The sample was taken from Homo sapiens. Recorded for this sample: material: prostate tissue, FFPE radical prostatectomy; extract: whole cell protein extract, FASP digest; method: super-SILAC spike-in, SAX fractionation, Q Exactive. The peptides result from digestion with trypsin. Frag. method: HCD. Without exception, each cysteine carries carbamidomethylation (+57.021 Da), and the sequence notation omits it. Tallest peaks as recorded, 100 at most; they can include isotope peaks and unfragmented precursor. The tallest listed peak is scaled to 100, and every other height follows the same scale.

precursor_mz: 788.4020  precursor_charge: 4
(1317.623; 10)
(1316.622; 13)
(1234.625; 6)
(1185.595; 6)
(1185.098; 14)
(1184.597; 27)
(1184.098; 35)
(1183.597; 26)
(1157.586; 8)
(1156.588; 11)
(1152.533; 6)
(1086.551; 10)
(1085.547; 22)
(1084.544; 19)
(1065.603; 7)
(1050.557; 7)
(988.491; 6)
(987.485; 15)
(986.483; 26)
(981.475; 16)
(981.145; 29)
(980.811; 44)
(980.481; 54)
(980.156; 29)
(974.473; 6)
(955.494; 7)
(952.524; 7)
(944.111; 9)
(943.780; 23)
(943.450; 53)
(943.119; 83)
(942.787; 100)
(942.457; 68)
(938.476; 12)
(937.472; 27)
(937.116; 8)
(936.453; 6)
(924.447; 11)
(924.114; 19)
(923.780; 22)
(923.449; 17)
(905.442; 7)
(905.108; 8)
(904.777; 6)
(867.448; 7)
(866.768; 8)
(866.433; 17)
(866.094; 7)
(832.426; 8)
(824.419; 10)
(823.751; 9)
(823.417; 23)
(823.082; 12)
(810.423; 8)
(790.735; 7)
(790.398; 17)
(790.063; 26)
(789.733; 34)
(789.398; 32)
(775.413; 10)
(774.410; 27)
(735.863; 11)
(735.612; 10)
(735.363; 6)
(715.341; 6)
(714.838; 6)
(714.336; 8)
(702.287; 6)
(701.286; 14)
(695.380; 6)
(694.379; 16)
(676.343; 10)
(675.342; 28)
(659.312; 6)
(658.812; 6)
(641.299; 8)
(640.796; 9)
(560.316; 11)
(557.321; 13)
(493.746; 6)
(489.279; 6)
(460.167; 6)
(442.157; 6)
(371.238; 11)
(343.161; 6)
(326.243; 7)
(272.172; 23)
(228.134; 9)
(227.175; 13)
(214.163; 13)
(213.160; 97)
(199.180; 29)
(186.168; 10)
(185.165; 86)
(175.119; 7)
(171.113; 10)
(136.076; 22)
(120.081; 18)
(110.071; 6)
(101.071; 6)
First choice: VLIGGDETPEGQRAVQALCAVYEHWVPR - 99%
Modified residues: only the fixed ones
Elemental formula: C139H216N40O42S
Share of listed intensity explained: 64%
Protein: UDP-glucose 6-dehydrogenase (UGDH, O60701)
Location: 178-205
Organism: Homo sapiens
Precursor neutral mass: 3149.579 Da
Annotation: 101.071 imm. Q, 110.071 imm. H, 136.076 imm. Y, 171.113 internal-IG, 175.119 y1+, 185.165 a2+, 186.168 a2+ iso1, 199.180 internal-LI-CO, 213.160 b2+, 214.163 b2+ iso1, 227.175 internal-LI, 228.134 internal-VQ, 272.172 y2+, 326.243 b3+, 343.161 internal-IGGD, 371.238 y3+, 493.746 y7++, 557.321 y4+, 658.812 y10++, 659.312 y10++ iso1, 694.379 y5+, 695.380 y5+ iso1, 735.363 y26++++, 735.612 y26++++ iso1, 735.863 y26++++ iso2, 823.082 y21+++, 823.417 y6+, 824.419 y6+ iso1, 866.094 y22+++, 866.433 y22+++ iso1, 866.768 y22+++ iso2, 923.449 y24+++, 923.780 y24+++ iso1, 924.114 y24+++ iso2, 924.447 y24+++ iso3, 942.457 y25+++, 942.787 y25+++ iso1, 943.119 y25+++ iso2, 943.450 y25+++ iso3, 980.156 y26+++, 986.483 y7+, 987.485 y7+ iso1, 988.491 y7+ iso2, 1085.547 y8+, 1086.551 y8+ iso1, 1156.588 y9+, 1157.586 y9+ iso1, 1183.597 y20++, 1184.098 y20++ iso1, 1184.597 y20++ iso2, 1185.098 y20++ iso3, 1316.622 y10+, 1317.623 y10+ iso1